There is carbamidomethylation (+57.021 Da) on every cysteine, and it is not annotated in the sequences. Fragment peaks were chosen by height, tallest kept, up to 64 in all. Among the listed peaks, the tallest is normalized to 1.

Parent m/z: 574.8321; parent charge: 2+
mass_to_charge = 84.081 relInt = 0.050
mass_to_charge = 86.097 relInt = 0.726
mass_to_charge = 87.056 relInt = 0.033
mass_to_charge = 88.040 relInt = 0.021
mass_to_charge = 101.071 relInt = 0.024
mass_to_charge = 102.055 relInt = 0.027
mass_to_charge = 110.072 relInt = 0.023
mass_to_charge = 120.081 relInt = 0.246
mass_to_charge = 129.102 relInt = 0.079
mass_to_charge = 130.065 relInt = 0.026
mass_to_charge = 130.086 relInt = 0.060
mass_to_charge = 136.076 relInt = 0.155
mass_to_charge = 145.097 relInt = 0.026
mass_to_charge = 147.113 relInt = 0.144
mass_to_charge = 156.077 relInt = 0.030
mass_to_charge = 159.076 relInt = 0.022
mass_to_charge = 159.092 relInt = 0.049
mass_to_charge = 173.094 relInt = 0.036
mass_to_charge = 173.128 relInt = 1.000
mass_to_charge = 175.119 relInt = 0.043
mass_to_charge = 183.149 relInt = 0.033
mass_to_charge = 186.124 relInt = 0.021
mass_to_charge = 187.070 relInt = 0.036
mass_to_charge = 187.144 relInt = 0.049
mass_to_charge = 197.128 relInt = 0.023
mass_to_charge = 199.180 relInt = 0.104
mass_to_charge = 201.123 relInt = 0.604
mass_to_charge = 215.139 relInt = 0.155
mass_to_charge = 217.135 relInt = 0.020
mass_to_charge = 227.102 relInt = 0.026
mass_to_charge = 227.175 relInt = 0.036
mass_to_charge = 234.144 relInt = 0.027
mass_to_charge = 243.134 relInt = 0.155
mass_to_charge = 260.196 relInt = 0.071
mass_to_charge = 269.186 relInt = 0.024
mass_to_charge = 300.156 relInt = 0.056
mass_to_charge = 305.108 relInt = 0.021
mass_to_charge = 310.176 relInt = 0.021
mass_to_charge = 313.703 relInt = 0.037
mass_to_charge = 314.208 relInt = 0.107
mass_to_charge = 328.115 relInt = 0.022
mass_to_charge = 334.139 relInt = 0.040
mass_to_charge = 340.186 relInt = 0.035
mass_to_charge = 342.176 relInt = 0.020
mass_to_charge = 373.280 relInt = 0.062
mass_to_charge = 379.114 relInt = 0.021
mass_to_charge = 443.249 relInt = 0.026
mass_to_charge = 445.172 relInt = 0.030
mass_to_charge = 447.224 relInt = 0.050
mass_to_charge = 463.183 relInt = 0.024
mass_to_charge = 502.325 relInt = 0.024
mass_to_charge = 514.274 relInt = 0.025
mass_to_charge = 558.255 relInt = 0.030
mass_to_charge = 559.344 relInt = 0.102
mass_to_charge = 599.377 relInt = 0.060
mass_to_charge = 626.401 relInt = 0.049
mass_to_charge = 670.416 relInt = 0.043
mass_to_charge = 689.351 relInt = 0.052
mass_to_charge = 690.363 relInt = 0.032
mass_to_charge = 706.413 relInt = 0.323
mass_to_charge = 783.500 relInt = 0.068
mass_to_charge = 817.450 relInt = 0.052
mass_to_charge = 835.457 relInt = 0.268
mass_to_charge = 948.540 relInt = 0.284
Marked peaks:
147.113,y1
260.196,y2
373.280,y3
502.325,y4
559.344,y5
706.413,y6
835.457,y7
948.540,y8
201.123,b2
314.208,b3
443.249,b4
129.102,y1-H2O
130.086,y1-NH3
817.450,y7-H2O
173.128,a2
159.076,int. GE-CO
187.070,int. GE
199.180,int. LL-CO
215.139,int. LE-CO
227.175,int. LL
243.134,int. LE
300.156,int. GEL
334.139,int. EFG
447.224,int. LEFG
463.183,int. EFGE
84.081,immonium K-NH3
86.097,immonium L/I
102.055,immonium E
120.081,immonium F
Candidate peptides:
1. SLLEFGELIK, probability 99%
PTMs: none | Calculated mass: 1147.6489 Da | Mass error: +0.7 ppm | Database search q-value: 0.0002 | Residues the ladder does not order: S1-L2

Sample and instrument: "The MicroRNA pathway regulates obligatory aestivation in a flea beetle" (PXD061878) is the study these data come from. Sample origin: Psylliodes chrysocephalus. Recorded for this sample: material: whole body, adult females (pool of 4). The proteins had been digested by trypsin. Instrument: Q Exactive (fragmentation by HCD).